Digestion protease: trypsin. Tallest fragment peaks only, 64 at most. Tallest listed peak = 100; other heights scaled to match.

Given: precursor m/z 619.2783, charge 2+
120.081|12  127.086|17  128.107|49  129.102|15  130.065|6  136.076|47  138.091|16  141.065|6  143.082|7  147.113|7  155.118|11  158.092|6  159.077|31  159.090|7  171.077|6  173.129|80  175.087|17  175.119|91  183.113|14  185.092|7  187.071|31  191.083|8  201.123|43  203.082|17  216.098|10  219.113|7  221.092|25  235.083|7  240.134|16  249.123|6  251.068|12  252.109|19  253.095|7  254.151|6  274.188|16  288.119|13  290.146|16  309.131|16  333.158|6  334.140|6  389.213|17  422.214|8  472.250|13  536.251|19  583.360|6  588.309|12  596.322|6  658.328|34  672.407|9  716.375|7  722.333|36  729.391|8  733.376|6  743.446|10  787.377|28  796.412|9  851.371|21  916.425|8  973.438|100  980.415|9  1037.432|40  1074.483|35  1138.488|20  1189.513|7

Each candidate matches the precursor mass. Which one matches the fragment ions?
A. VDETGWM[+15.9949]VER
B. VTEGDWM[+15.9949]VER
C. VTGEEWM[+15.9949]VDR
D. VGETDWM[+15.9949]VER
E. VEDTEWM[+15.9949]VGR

C, peptide VTGEEWM[+15.9949]VDR.

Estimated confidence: 0.99
Peak annotations: 175.119 y1, 290.146 y2, 389.213 y3, 536.251 y4, 722.333 y5, 851.371 y6, 980.415 y7, 1037.432 y8, 1138.488 y9, 201.123 b2, 158.092 y1-NH3, 472.250 y4-CH4SO, 658.328 y5-CH4SO, 787.377 y6-CH4SO, 973.438 y8-CH4SO, 1074.483 y9-CH4SO, 183.113 b2-H2O, 240.134 b3-H2O, 173.129 a2, 288.119 int. TGE, 159.090 Imm-W